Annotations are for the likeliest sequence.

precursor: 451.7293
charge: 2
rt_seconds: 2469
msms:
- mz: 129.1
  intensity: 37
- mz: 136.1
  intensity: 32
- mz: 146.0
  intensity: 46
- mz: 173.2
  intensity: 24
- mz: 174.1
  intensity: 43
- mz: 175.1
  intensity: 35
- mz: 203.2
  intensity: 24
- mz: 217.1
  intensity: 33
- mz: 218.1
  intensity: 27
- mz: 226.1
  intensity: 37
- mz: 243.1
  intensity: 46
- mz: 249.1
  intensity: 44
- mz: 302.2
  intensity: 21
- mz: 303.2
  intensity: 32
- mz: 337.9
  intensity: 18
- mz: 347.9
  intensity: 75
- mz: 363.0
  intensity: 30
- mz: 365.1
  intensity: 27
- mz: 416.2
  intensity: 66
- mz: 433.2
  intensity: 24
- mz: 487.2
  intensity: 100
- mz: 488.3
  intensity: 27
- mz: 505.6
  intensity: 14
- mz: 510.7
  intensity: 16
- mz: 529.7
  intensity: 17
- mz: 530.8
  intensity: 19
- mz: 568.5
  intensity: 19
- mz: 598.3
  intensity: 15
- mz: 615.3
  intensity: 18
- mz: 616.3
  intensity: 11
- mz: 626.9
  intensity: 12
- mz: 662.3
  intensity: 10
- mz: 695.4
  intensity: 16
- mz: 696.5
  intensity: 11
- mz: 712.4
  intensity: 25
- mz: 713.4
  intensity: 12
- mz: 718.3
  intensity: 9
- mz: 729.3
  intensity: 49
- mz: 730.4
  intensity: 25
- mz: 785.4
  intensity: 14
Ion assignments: y2 +QR 303.2, y5 +QAL 615.3, y6 +N 729.3, b1 +(ac)-M 174.1, y5-NH3 598.3, y6-NH3 712.4, a1 146.0, y3 or b3 416.2, y4 or b4 487.2, y6-NH3+i 713.4, y6+i 730.4
ID: (ac)-MNQALQR (98%)
Chemical formula: C36H63N13O12S
Calculated mass: 901.4440 Da
Mass error: +0.1 ppm
Explained intensity: 37%
Cleavages seen: 3 of 6
Neutral mass: 901.444 Da
Residues whose order the peaks leave open: Q3-L5, Q6-R7

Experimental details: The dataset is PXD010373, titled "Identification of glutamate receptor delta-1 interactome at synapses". The sample comes from Mus musculus. Sample conditions: strain: Swiss; material: brain synaptic membrane fraction; time: postnatal day 15; extract: immunoprecipitation, on-bead tryptic digest. Enzymatic digestion was performed using trypsin. MS/MS on Orbitrap Fusion Lumos, fragmentation by HCD. MS2 resolution: low (0.5 m/z tolerance).